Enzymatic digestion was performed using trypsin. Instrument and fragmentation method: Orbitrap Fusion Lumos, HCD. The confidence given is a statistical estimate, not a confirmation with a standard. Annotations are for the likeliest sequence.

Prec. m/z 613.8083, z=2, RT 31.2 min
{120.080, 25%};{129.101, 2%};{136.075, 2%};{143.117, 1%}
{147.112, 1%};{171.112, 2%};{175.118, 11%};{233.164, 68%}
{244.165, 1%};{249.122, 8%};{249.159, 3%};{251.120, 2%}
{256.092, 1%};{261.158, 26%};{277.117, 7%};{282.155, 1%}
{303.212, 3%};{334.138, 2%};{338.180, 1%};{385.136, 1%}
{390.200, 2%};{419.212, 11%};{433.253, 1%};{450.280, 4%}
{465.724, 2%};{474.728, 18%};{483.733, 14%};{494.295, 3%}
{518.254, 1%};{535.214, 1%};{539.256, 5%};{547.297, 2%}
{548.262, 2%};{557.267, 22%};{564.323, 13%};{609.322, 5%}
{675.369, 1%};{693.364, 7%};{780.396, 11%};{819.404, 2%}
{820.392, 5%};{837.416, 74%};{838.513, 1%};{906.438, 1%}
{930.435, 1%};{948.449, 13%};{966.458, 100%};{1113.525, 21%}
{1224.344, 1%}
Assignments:
- 175.12: y1
- 303.21: y2
- 450.28: y3
- 564.32: y4
- 693.36: y5
- 780.40: y6
- 837.42: y7
- 419.21: y7(2+)
- 966.46: y8
- 483.73: y8(2+)
- 1113.53: y9
- 557.27: y9(2+)
- 261.16: b2
- 390.20: b3
- 433.25: y3-NH3
- 547.30: y4-NH3
- 338.18: y5-H2O(2+)
- 819.40: y7-H2O
- 820.39: y7-NH3
- 948.45: y8-H2O
- 474.73: y8-H2O(2+)
- 548.26: y9-H2O(2+)
- 233.16: a2
- 249.12: FE-CO internal
- 277.12: FE internal
- 334.14: FEG internal
- 120.08: imm F
Candidate: LFEGSENFKR
Assignment confidence: high
Formula: C55H83N15O17
Explained intensity: 92%
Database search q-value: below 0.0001
Stretches of unproven order: none